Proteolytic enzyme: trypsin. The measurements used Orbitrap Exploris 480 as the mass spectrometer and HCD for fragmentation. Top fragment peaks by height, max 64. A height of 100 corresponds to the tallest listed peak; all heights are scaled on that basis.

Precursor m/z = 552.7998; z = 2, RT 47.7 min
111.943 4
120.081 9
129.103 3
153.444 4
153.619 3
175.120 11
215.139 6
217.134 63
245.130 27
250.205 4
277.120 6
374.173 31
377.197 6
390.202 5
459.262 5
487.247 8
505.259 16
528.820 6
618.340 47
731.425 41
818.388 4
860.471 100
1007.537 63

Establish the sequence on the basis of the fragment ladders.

The precursor at m/z 552.7998, charge 2+, has a neutral mass of 1103.585 Da.

The y ladder begins at 19.018 (water plus a proton) and is read from the C-terminus:
y1 175.120: +156.102 = R
y3 377.197: +202.077 = possibly A + M, or C + V, or D + S, or T + T
y4 505.259: +128.062 = Q
y5 618.340: +113.081 = L/I
y6 731.425: +113.085 = L/I
y7 860.471: +129.046 = E
y8 1007.537: +147.066 = F
What remains between the final y ion and the whole peptide (MH+)? 97.06 = P

From a start of one proton (1.007), the b ions read from the N-terminal end:
b2 245.130: +244.123 = possibly F + P, or L/I + M
b3 374.173: +129.043 = E

Reading, N- to C-terminus: PFELLQ<202.077>R (unresolved stretches are given as masses). Mass does not tell L from I, so L stands for either.

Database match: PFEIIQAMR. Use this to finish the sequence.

202.077 Da is AM, whose residues add up to 202.078.
Whole peptide: calculated 1103.580 Da, measured 1103.585.

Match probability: 0.99
Peaks accounted for:
120.08	F immonium
175.12	y1
217.13	a2
245.13	b2
277.12	internal FE
374.17	b3
377.20	y3
390.20	internal FEI
487.25	y4-H2O
505.26	y4
618.34	y5
731.43	y6
860.47	y7
1007.54	y8